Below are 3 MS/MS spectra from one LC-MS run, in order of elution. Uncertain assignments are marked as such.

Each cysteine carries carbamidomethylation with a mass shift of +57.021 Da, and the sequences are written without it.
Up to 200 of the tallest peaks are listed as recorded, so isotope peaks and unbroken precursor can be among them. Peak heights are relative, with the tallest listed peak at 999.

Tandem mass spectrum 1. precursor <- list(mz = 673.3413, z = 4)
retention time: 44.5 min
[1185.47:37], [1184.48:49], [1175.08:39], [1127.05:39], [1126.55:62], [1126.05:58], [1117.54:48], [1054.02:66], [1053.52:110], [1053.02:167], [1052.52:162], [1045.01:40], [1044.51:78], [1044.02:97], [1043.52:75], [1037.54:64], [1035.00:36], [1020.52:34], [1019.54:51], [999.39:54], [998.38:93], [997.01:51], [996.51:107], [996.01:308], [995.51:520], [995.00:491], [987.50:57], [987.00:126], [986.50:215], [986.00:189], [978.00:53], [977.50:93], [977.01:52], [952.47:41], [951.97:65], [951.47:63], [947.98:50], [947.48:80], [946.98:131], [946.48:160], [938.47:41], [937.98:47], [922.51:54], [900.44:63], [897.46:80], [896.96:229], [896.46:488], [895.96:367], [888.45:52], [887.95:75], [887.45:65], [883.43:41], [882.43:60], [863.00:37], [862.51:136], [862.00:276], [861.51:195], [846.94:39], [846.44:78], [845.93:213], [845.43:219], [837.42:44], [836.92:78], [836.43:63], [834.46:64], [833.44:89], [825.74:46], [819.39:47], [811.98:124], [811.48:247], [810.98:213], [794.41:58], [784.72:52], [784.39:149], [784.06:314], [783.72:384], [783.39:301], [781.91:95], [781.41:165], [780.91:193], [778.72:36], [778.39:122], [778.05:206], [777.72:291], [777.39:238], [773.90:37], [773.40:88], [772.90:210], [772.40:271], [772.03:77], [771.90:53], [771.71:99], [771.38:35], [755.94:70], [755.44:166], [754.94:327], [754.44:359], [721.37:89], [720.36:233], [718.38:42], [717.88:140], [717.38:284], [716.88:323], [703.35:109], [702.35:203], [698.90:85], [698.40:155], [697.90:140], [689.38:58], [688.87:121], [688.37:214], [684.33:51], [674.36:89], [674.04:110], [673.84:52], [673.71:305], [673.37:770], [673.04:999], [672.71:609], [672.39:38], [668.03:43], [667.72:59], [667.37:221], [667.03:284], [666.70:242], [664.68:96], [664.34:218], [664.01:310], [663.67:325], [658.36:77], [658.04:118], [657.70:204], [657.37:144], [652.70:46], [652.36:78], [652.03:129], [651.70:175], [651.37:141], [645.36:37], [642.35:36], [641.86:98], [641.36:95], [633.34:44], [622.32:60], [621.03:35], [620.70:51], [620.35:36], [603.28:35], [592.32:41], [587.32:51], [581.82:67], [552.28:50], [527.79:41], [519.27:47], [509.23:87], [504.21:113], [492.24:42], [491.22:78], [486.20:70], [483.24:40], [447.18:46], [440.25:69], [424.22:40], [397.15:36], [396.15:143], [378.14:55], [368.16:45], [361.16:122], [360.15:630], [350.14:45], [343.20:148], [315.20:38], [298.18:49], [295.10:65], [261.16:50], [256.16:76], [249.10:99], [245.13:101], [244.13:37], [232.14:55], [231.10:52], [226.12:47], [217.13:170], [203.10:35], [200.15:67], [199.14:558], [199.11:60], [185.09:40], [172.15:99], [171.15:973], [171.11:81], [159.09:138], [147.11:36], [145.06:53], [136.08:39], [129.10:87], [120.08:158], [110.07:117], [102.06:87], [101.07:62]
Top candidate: VVGSPFDPTTEQGPQIDKKQ[Deamidated]YNKI, possible; or VVGSPFDPTTEQGPQIDKKQYN[Deamidated]KI, possible
Taxon: Homo sapiens
Measured neutral mass: 2689.336 Da
Fragment matches, assuming the first: 922.51 (y7), 1037.54 (y8), 519.27 (y8++), 688.37 (y11++), 716.88 (y12++), 780.91 (y13++), 845.43 (y14++), 895.96 (y15++), 946.48 (y16++), 995.00 (y17++), 663.67 (y17+++), 1052.52 (y18++), 1126.05 (y19++), 783.39 (y20+++), 199.14 (b2), 256.16 (b3), 343.20 (b4), 440.25 (b5), 587.32 (b6), 702.35 (b7), 900.44 (b9), 1019.54 (y8-H2O), 1020.52 (y8-NH3), 771.90 (y13-H2O++), 772.40 (y13-NH3++), 836.43 (y14-H2O++), 836.92 (y14-NH3++), 887.45 (y15-NH3++), 937.98 (y16-NH3++), 986.00 (y17-H2O++), 1043.52 (y18-H2O++), 1117.54 (y19-NH3++), 684.33 (b7-H2O), 882.43 (b9-H2O), 171.15 (a2), 315.20 (a4), 897.46 (prec+++), 145.06 (internal GS), 185.09 (internal SP), 199.11 (internal PT), 203.10 (internal TT), 245.13 (internal PF), 447.18 (internal SPFD), 101.07 (Imm-Q), 102.06 (Imm-E), 120.08 (Imm-F), 136.08 (Imm-Y), 172.15 (a2 isotope), 200.15 (b2 isotope), 664.01 (y17+++ isotope), 664.34 (y17+++ 2nd isotope), 664.68 (y17+++ 3rd isotope), 688.87 (y11++ isotope), 689.38 (y11++ 2nd isotope), 703.35 (b7 isotope), 717.38 (y12++ isotope), 717.88 (y12++ 2nd isotope), 718.38 (y12++ 3rd isotope), 772.90 (y13-NH3++ isotope), 773.40 (y13-NH3++ 2nd isotope), 773.90 (y13-NH3++ 3rd isotope), 781.41 (y13++ isotope), 781.91 (y13++ 2nd isotope), 783.72 (y20+++ isotope), 784.06 (y20+++ 2nd isotope), 784.39 (y20+++ 3rd isotope), 837.42 (y14-NH3++ isotope), 845.93 (y14++ isotope), 846.44 (y14++ 2nd isotope), 846.94 (y14++ 3rd isotope), 883.43 (b9-H2O isotope), 887.95 (y15-NH3++ isotope), 888.45 (y15-NH3++ 2nd isotope), 896.46 (y15++ isotope), 896.96 (y15++ 2nd isotope), 946.98 (y16++ isotope), 947.48 (y16++ 2nd isotope), 947.98 (y16++ 3rd isotope), 986.50 (y17-H2O++ isotope), 987.00 (y17-H2O++ 2nd isotope), 987.50 (y17-H2O++ 3rd isotope), 995.51 (y17++ isotope), 996.01 (y17++ 2nd isotope), 996.51 (y17++ 3rd isotope), 1053.02 (y18++ isotope), 1053.52 (y18++ 2nd isotope), 1054.02 (y18++ 3rd isotope), 1126.55 (y19++ isotope), 1127.05 (y19++ 2nd isotope)

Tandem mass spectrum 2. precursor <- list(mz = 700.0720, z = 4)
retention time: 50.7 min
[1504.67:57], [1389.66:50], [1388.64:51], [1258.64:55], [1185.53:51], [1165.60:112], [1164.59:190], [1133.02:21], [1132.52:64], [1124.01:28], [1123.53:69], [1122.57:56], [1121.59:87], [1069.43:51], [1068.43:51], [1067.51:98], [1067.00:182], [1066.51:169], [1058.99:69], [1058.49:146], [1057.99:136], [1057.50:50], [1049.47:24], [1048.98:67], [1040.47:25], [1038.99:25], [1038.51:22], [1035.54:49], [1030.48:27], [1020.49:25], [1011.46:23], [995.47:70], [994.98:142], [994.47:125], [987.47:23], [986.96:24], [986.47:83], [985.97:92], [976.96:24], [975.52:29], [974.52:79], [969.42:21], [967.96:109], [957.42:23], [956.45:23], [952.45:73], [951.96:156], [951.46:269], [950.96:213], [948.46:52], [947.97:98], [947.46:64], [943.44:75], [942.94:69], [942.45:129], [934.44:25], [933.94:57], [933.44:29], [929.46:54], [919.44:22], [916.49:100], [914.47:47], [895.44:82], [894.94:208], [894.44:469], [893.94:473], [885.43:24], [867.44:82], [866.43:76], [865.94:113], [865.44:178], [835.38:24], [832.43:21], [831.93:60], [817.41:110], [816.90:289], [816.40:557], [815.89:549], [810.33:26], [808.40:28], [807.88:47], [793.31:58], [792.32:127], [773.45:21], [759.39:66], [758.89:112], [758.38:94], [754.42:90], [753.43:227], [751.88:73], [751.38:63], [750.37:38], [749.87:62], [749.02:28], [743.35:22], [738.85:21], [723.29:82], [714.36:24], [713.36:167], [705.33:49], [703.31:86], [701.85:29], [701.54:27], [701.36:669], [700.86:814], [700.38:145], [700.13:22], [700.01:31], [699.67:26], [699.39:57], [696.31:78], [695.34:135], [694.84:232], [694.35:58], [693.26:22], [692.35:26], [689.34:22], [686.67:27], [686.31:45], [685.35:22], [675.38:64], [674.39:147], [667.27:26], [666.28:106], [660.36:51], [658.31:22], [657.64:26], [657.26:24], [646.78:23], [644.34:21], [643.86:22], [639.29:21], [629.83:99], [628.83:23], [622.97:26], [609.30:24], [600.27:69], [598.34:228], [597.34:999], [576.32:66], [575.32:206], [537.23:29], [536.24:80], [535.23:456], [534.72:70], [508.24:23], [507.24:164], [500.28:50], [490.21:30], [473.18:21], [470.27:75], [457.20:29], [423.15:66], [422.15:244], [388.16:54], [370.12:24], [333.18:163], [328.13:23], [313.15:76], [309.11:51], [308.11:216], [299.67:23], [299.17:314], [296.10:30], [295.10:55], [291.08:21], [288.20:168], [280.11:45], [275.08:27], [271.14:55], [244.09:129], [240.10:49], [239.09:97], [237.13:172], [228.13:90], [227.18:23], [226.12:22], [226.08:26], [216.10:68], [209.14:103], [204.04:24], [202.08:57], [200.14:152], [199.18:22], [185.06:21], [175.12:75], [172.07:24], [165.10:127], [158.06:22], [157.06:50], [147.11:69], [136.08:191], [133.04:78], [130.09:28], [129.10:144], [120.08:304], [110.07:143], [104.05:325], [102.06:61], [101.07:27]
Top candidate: FCNIMGSSNGVDQEHFSN[Deamidated]VVKGEKI, possible; or FCNIMGSSNGVDQ[Deamidated]EHFSNVVKGEKI, unlikely
Taxon: Homo sapiens
Measured neutral mass: 2796.259 Da
Fragment matches, assuming the first: 694.35 (y12++), 815.89 (y14++), 865.44 (y15++), 893.94 (y16++), 950.96 (y17++), 994.47 (y18++), 1066.51 (y20++), 308.11 (b2), 422.15 (b3), 535.23 (b4), 666.28 (b5), 723.29 (b6), 810.33 (b7), 1068.43 (b10), 685.35 (y12-H2O++), 749.87 (y13-NH3++), 885.43 (y16-NH3++), 942.45 (y17-NH3++), 985.97 (y18-NH3++), 1057.50 (y20-H2O++), 1057.99 (y20-NH3++), 1123.53 (y21-NH3++), 792.32 (b7-H2O), 793.31 (b7-NH3), 280.11 (a2), 507.24 (a4), 271.14 (internal NGV), 388.16 (internal CNI), 101.07 (Imm-Q), 102.06 (Imm-E), 104.05 (Imm-M), 110.07 (Imm-H), 120.08 (Imm-F), 133.04 (Imm-C(cam)), 309.11 (b2 isotope), 423.15 (b3 isotope), 508.24 (a4 isotope), 536.24 (b4 isotope), 750.37 (y13-NH3++ isotope), 816.40 (y14++ isotope), 816.90 (y14++ 2nd isotope), 865.94 (y15++ isotope), 866.43 (y15++ 2nd isotope), 894.44 (y16++ isotope), 894.94 (y16++ 2nd isotope), 895.44 (y16++ 3rd isotope), 942.94 (y17-NH3++ isotope), 943.44 (y17-NH3++ 2nd isotope), 951.46 (y17++ isotope), 951.96 (y17++ 2nd isotope), 986.47 (y18-NH3++ isotope), 994.98 (y18++ isotope), 995.47 (y18++ 2nd isotope), 1058.49 (y20-NH3++ isotope), 1058.99 (y20-NH3++ 2nd isotope), 1069.43 (b10 isotope)

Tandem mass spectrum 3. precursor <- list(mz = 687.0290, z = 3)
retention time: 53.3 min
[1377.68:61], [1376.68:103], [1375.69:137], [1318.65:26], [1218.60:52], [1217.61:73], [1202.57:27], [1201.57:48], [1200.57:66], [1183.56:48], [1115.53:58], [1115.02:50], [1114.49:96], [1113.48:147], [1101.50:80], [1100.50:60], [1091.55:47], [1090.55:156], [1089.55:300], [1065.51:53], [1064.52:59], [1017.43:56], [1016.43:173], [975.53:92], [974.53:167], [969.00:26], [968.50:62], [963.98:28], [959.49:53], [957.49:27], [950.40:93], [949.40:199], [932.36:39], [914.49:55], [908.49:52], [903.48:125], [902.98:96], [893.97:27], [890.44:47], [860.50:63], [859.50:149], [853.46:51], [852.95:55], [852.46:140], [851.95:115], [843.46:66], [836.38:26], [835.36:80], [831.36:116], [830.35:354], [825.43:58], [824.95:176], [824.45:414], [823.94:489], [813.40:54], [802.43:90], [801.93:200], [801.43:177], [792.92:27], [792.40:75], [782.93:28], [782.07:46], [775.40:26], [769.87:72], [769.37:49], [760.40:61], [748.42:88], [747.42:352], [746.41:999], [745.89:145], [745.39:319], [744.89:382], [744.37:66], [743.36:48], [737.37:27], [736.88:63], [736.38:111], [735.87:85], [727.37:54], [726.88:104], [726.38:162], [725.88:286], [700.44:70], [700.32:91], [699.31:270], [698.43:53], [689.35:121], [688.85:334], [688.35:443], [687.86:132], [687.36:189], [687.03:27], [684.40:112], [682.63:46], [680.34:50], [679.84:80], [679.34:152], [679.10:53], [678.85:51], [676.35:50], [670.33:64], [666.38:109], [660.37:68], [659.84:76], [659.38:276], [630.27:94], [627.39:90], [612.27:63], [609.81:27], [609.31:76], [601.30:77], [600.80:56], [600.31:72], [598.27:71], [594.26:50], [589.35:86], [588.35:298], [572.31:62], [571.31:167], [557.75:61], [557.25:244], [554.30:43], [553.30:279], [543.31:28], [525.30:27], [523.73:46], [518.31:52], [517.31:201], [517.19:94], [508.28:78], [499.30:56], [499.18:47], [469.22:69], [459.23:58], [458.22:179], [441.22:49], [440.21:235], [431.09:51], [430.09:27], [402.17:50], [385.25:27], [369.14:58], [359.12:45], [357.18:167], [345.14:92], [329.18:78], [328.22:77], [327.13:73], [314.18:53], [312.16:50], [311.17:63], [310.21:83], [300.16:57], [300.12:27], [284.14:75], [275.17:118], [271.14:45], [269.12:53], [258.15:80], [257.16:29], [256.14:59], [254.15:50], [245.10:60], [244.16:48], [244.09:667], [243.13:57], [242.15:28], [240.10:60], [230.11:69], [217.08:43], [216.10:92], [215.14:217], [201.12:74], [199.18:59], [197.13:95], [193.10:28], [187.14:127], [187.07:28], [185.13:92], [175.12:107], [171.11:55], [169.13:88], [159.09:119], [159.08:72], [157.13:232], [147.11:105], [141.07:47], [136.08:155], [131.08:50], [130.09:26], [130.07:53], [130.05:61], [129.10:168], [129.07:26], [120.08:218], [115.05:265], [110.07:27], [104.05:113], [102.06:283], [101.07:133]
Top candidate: GGELTLLGTQDDISAAKQ[Deamidated]KI, likely; or GGELTLLGTQ[Deamidated]DDISAAKQKI, unlikely
Taxon: Homo sapiens
Measured neutral mass: 2058.065 Da
Fragment matches, assuming the first: 1217.61 (y11), 609.31 (y11++), 659.84 (y12++), 1375.69 (y13), 744.89 (y14++), 801.43 (y15++), 851.95 (y16++), 908.49 (y17++), 115.05 (b2), 244.09 (b3), 357.18 (b4), 458.22 (b5), 571.31 (b6), 684.40 (b7), 1200.57 (b12), 600.31 (y11-H2O++), 600.80 (y11-NH3++), 736.38 (y14-NH3++), 792.92 (y15-NH3++), 843.46 (y16-NH3++), 440.21 (b5-H2O), 553.30 (b6-H2O), 666.38 (b7-H2O), 1183.56 (b12-NH3), 216.10 (a3), 329.18 (a4), 543.31 (a6), 687.03 (prec+++), 230.11 (internal SAA), 300.16 (internal GEL), 310.21 (internal LTL-H2O), 327.13 (internal TQD-H2O), 328.22 (internal LTL), 345.14 (internal TQD), 359.12 (internal QDD), 101.07 (Imm-Q), 102.06 (Imm-E), 245.10 (b3 isotope), 441.22 (b5-H2O isotope), 459.23 (b5 isotope), 554.30 (b6-H2O isotope), 572.31 (b6 isotope), 601.30 (y11-NH3++ isotope), 736.88 (y14-NH3++ isotope), 745.39 (y14++ isotope), 745.89 (y14++ 2nd isotope), 801.93 (y15++ isotope), 802.43 (y15++ 2nd isotope), 852.46 (y16++ isotope), 852.95 (y16++ 2nd isotope), 853.46 (y16++ 3rd isotope), 1201.57 (b12 isotope), 1202.57 (b12 2nd isotope), 1376.68 (y13 isotope), 1377.68 (y13 2nd isotope)

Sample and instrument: In terms of species, the sample is from Homo sapiens. Conditions of this sample: extract: K-GG peptide immunoprecipitation; dose: 5 mg protein input. The data were collected using HCD fragmentation.